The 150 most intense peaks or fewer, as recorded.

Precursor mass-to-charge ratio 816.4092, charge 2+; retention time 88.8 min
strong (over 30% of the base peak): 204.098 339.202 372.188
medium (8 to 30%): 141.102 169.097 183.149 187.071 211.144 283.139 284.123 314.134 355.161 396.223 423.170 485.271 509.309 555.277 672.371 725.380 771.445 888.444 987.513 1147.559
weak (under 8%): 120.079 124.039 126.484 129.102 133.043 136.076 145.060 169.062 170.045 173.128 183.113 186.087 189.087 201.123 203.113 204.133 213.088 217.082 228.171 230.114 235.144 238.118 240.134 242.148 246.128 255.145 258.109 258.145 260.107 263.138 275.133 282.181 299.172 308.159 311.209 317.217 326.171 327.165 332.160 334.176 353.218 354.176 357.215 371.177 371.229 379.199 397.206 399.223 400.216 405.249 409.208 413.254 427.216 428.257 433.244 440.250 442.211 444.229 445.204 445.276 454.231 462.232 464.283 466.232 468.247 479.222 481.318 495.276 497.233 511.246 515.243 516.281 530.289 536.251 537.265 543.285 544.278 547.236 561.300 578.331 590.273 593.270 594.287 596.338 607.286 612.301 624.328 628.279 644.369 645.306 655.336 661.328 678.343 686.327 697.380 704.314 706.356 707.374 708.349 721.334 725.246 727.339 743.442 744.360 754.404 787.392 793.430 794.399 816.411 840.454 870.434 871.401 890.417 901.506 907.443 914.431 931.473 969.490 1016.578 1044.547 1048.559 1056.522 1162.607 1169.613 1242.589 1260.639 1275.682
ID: TDPIQGLYVC(cam)LPANA
Probability correct: 99%
Modifications: carbamidomethylation on C10 | Calculated monoisotopic mass: 1630.8025 Da | Precursor mass error: +0.8 ppm | Share of listed intensity explained: 73% | Protein match: Uncharacterized protein (SMACR_07978, A0A8S8ZTL5) | Organism: Sordaria macrospora | Precursor neutral mass: 1630.804 Da | Cleavage: one end was not made by the enzyme
Fragment assignments:
372.188,y4
204.098,y2
339.202,PIQ internal
283.139,PAN internal
725.380,b7
888.444,b8
355.161,y4-NH3
169.097,PA internal
183.149,PI-CO internal
187.071,y2-NH3
211.144,PI internal
987.513,b9
485.271,y5
314.134,b3
509.309,PIQGL internal
1147.559,b10
141.102,PA-CO internal
672.371,PIQGLY internal
555.277,b5
396.223,PIQG internal
423.170,YVC(cam) internal
612.301,b6
1260.639,b11
186.087,y2-H2O
136.076,imm(Y)
707.374,b7-H2O
133.043,imm(C(cam))
399.223,a4
427.216,b4
299.172,IQG internal
275.133,y3
969.490,b9-H2O
354.176,y4-H2O
870.434,b8-H2O
334.176,GLY internal
260.107,VC(cam) internal
217.082,b2
282.181,LPA internal
645.306,y6
462.232,QGLY internal
594.287,b6-H2O
536.251,LYVC(cam) internal
433.244,GLYV internal
708.349,b7-NH3
454.231,DPIQ internal
326.171,DPI internal
468.247,y5-NH3
442.211,C(cam)LPA internal
263.138,YV internal
727.339,y7-NH3
537.265,b5-H2O
189.087,a2
409.208,b4-H2O
258.109,y3-NH3
890.417,y8-NH3
816.411,precursor++
235.144,YV-CO internal
907.443,y8
628.279,y6-NH3
744.360,y7
242.148,IQ internal
213.088,DP internal
371.177,C(cam)LP internal

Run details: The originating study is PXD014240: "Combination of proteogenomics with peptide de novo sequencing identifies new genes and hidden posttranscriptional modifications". Source species: Sordaria macrospora. Sample conditions: strain: R19027 (wild type); genotype: wild type; genome: PRJNA391581; material: mycelium; time: 7 days; medium: BMM liquid medium; method: trypsin digestion, pH 8. Digestion was done with trypsin.